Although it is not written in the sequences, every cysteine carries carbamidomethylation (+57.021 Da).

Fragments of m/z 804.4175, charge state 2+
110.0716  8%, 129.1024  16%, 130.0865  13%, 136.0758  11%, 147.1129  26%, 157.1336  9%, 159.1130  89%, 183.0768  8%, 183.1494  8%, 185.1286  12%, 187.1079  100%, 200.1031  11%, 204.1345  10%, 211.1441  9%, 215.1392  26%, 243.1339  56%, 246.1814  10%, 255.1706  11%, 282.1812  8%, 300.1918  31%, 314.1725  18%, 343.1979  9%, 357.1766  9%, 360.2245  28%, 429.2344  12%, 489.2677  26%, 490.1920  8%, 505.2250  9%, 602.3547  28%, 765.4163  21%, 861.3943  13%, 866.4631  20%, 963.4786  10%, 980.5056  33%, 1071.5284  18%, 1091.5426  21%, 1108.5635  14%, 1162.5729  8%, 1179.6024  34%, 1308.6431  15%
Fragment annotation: y1 +K = 147.1129, y2 +V = 246.1814, y3 +N = 360.2245, y4 +E = 489.2677, y5 +L = 602.3547, y6 +Y = 765.4163, y7 +T = 866.4631, y8 +N = 980.5056, y9 +Q = 1108.5635, y10 +A = 1179.6024, y11 +E = 1308.6431, b2 +SV = 187.1079, b3 +L = 300.1918, b4 +E = 429.2344, y1-H2O = 129.1024, y1-NH3 = 130.0865, y3-NH3 = 343.1979, y8-NH3 = 963.4786, y9-NH3 = 1091.5426, y10-NH3 = 1162.5729, b3-H2O = 282.1812, a2 = 159.1130, int. AQ = 200.1031, int. LE-CO = 215.1392, int. LE = 243.1339, int. LEA = 314.1725, int. LEN = 357.1766, imm. Y = 136.0758
Peptide: SVLEAQNTYLENVK
Estimated probability: 99%
PTMs: none | Calculated mass: 1606.8203 Da | Explained intensity: 85% | Bond coverage: 12 of 13 | Neutral mass: 1606.820 Da

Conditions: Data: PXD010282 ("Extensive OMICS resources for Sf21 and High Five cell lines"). Species listed for the study: Spodoptera frugiperda and Trichoplusia ni. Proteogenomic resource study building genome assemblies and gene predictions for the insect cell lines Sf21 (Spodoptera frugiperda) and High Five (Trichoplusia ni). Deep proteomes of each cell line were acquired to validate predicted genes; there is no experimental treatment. Experimental condition: strain: Sf21; material: cells; extract: tryptic peptides, high pH reversed-phase prefractionated; method: MaxQuant Andromeda peak list, HCD FTMS. The enzyme used for digestion was trypsin. Note that fragments of known charge are reported as if singly charged.